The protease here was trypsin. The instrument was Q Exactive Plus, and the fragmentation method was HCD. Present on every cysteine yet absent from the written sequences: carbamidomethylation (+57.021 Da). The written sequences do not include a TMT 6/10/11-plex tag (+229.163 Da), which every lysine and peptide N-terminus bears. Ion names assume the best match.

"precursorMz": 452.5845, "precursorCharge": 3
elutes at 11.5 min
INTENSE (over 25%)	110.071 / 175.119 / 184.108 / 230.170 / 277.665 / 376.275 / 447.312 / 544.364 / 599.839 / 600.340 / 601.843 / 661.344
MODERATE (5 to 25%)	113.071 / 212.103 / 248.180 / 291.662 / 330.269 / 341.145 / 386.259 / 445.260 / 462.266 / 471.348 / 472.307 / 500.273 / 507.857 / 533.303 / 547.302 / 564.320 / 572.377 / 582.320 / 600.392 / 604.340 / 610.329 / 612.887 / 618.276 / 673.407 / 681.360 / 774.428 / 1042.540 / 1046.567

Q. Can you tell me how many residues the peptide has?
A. It has 9 residues.

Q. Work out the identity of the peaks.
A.
y1: 175.119
y4: 547.302
y5: 661.344
y6: 774.428
b2: 445.260
b3: 582.320
b3^2: 291.662
imm(H): 110.071
intact tag: 230.170

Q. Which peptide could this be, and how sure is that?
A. QSHLNCLVR
Conf.: confident